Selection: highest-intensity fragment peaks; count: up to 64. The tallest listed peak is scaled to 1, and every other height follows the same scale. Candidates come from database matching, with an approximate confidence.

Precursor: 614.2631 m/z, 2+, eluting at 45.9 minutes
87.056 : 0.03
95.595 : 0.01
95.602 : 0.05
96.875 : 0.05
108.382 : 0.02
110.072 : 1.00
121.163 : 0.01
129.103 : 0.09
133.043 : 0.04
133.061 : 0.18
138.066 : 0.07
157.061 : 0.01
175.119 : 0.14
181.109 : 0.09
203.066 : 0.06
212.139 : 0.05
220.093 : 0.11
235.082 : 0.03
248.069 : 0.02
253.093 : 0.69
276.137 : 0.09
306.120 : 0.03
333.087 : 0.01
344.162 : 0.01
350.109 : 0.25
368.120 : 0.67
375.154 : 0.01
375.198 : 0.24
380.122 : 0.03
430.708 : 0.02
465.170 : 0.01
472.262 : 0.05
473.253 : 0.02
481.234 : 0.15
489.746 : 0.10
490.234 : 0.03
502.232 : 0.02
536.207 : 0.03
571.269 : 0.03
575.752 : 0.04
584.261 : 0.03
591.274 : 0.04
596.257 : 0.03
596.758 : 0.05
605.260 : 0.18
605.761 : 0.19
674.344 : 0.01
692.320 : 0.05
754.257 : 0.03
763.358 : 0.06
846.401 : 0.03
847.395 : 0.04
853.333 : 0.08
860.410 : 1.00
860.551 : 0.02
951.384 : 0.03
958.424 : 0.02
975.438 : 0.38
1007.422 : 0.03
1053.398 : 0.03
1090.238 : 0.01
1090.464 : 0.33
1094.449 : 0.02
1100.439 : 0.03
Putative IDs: {"HDDPATTDAER": "90%"}
Molecular formula: C48H74N16O22
Theoretical neutral mass: 1226.5164 Da
Precursor error: -3.8 ppm
Bonds covered: 8 of 10
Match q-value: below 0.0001
Matched peaks:
87.056 : 0.03 [?]
95.595 : 0.01 [?]
95.602 : 0.05 [?]
96.875 : 0.05 [?]
108.382 : 0.02 [?]
110.072 : 1.00 [imm(H)]
121.163 : 0.01 [?]
129.103 : 0.09 [?]
133.043 : 0.04 [?]
133.061 : 0.18 [?]
138.066 : 0.07 [?]
157.061 : 0.01 [?]
175.119 : 0.14 [y(1)]
181.109 : 0.09 [?]
203.066 : 0.06 [?]
212.139 : 0.05 [?]
220.093 : 0.11 [?]
235.082 : 0.03 [b(2)-H2O]
248.069 : 0.02 [?]
253.093 : 0.69 [b(2)]
276.137 : 0.09 [?]
306.120 : 0.03 [?]
333.087 : 0.01 [?]
344.162 : 0.01 [?]
350.109 : 0.25 [b(3)-H2O]
368.120 : 0.67 [b(3)]
375.154 : 0.01 [?]
375.198 : 0.24 [y(3)]
380.122 : 0.03 [?]
430.708 : 0.02 [y(8)++]
465.170 : 0.01 [b(4)]
472.262 : 0.05 [?]
473.253 : 0.02 [?]
481.234 : 0.15 [?]
489.746 : 0.10 [?]
490.234 : 0.03 [?]
502.232 : 0.02 [?]
536.207 : 0.03 [b(5)]
571.269 : 0.03 [?]
575.752 : 0.04 [?]
584.261 : 0.03 [?]
591.274 : 0.04 [y(5)]
596.257 : 0.03 [?]
596.758 : 0.05 [?]
605.260 : 0.18 [prec-H2O++]
605.761 : 0.19 [prec-H2O++ isotope]
674.344 : 0.01 [?]
692.320 : 0.05 [y(6)]
754.257 : 0.03 [?]
763.358 : 0.06 [y(7)]
846.401 : 0.03 [?]
847.395 : 0.04 [?]
853.333 : 0.08 [b(8)]
860.410 : 1.00 [y(8)]
860.551 : 0.02 [?]
951.384 : 0.03 [?]
958.424 : 0.02 [?]
975.438 : 0.38 [y(9)]
1007.422 : 0.03 [?]
1053.398 : 0.03 [?]
1090.238 : 0.01 [?]
1090.464 : 0.33 [y(10)]
1094.449 : 0.02 [?]
1100.439 : 0.03 [?]

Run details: Sample conditions: organism: Synechococcus; treatment: cyanophage infection. The proteins were cleaved with trypsin. Fragment spectra were generated by HCD and measured on Q Exactive.